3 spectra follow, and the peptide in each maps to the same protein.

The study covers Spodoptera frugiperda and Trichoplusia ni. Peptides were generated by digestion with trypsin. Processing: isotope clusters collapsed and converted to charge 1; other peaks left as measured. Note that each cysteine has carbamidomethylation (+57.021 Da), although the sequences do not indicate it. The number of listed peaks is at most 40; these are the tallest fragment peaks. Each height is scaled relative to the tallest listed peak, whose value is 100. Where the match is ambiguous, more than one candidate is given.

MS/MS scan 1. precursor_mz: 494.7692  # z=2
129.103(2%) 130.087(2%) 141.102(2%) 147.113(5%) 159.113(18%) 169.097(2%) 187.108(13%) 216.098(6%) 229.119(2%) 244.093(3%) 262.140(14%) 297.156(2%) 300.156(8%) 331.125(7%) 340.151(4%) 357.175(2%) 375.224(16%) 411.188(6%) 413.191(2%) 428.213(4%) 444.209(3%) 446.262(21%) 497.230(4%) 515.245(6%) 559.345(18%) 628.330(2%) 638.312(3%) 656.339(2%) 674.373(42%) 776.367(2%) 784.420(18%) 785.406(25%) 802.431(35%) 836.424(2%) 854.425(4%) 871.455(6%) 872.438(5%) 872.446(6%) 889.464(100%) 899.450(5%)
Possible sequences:
* VSQDLALDK - confident, 99%
Peak labels: 147.11: y1 +K | 262.14: y2 +D | 375.22: y3 +L | 446.26: y4 +A | 559.35: y5 +L | 674.37: y6 +D | 802.43: y7 +Q | 889.46: y8 +S | 187.11: b2 +VS | 129.10: y1-H2O | 130.09: y1-NH3 | 784.42: y7-H2O | 785.41: y7-NH3 | 871.46: y8-H2O | 872.44: y8-NH3 | 169.10: b2-H2O | 297.16: b3-H2O | 159.11: a2 | 216.10: int(SQ) | 229.12: int(DL) | 244.09: int(QD) | 300.16: int(DLA) | 331.13: int(SQD) | 357.18: int(QDL) | 428.21: int(QDLA) | 444.21: int(SQDL)

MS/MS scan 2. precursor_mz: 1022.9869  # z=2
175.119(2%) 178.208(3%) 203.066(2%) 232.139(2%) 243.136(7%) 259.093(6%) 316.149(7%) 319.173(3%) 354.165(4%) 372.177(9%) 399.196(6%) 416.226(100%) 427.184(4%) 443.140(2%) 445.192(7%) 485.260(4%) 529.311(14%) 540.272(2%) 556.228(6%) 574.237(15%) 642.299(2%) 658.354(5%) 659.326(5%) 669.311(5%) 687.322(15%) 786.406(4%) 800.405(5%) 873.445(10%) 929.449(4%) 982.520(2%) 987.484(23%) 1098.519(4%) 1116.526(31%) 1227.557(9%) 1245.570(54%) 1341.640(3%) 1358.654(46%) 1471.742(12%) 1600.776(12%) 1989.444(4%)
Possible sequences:
* SDLEELLEENSQEIPSGR - confident, 99%
Peak labels: 175.12: y1 +R | 232.14: y2 +G | 319.17: y3 +S | 416.23: y4 +P | 529.31: y5 +I | 658.35: y6 +E | 786.41: y7 +Q | 873.45: y8 +S | 987.48: y9 +N | 1116.53: y10 +E | 1245.57: y11 +E | 1358.65: y12 +L | 1471.74: y13 +L | 1600.78: y14 +E | 203.07: b2 +SD | 316.15: b3 +L | 445.19: b4 +E | 574.24: b5 +E | 687.32: b6 +L | 800.41: b7 +L | 929.45: b8 +E | 399.20: y4-NH3 | 1098.52: y10-H2O | 1227.56: y11-H2O | 1341.64: y12-NH3 | 427.18: b4-H2O | 556.23: b5-H2O | 669.31: b6-H2O | 659.33: a6 | 243.14: int(LE) | 259.09: int(EE) | 354.17: int(LEE-H2O) | 372.18: int(LEE) | 485.26: int(LEEL)

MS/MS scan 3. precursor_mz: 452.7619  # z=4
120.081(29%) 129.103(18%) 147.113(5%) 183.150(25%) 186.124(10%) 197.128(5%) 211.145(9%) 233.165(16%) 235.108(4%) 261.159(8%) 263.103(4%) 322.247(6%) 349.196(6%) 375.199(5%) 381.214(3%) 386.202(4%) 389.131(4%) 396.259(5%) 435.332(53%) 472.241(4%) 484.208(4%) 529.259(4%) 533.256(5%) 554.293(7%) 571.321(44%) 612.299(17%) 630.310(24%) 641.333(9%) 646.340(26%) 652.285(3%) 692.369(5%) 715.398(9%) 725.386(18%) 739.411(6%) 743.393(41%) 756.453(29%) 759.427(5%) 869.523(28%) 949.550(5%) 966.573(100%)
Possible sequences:
* KLDDGTIVPLGKPVNNK - confident, 99%
Peak labels: 147.11: y1 +K | 261.16: y2 +N | 375.20: y3 +N | 571.32: y5 +PV | 869.52: y8 +LGK | 966.57: y9 +P | 472.24: b4 | 529.26: b5 +G | 630.31: b6 +T | 743.39: b7 +I | 129.10: y1-H2O | 554.29: y5-NH3 | 739.41: y7-NH3 | 949.55: y9-NH3 | 612.30: b6-H2O | 725.39: b7-H2O | 715.40: a7 | 183.15: int(PL-CO) | 186.12: int(GK) | 197.13: int(VP) | 211.15: int(PL) | 389.13: int(DDGT) | 396.26: int(PLGK)

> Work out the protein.
Poly [ADP-ribose] polymerase (LOC113495048, A0A7E5VMM1, Trichoplusia ni).

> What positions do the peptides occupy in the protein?
SDLEELLEENSQEIPSGR (261-278), VSQDLALDK (645-653), KLDDGTIVPLGKPVNNK (953-969).

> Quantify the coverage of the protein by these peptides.
Coverage = 44/1001 residues = 4%.